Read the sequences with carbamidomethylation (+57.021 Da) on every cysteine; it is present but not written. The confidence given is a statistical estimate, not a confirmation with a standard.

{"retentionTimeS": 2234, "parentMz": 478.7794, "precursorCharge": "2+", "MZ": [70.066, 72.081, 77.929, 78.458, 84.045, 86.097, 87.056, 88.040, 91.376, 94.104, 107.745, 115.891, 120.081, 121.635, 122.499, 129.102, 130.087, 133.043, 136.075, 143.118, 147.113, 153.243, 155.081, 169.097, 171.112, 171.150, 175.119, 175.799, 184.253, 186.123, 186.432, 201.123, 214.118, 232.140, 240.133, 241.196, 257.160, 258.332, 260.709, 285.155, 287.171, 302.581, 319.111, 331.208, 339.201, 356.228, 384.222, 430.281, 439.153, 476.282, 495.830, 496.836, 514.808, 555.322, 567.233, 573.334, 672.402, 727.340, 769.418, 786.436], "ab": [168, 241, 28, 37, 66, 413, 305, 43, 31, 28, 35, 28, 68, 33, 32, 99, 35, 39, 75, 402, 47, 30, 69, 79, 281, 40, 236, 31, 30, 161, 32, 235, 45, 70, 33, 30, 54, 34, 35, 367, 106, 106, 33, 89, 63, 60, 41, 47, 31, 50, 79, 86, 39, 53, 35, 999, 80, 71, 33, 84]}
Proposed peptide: GLNVPSTLR 99%
Mods: none
Elemental formula: C41H73N13O13
Explained intensity: 65%
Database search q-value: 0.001
Stretches of unproven order: G1-L2, S6-L8
Peak annotations: 175.119 = y1; 476.282 = y4; 573.334 = y5; 287.171 = y5++; 672.402 = y6; 171.112 = b2; 285.155 = b3; 384.222 = b4; 555.322 = y5-H2O; 769.418 = y7-NH3; 143.118 = a2; 257.160 = a3; 356.228 = a4; 186.123 = int(NV-CO); 214.118 = int(NV); 70.066 = imm(P); 72.081 = imm(V); 86.097 = imm(L/I); 87.056 = imm(N)

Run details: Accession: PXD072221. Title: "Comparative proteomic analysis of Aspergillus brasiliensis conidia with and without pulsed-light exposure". Biological source: Aspergillus brasiliensis CBS 101740. Conditions of this sample: strain: CBS 101740; material: conidia; treatment: untreated control; dose: 0 J/cm2. The peptides result from digestion with trypsin. For these measurements the instrument was Q Exactive HF.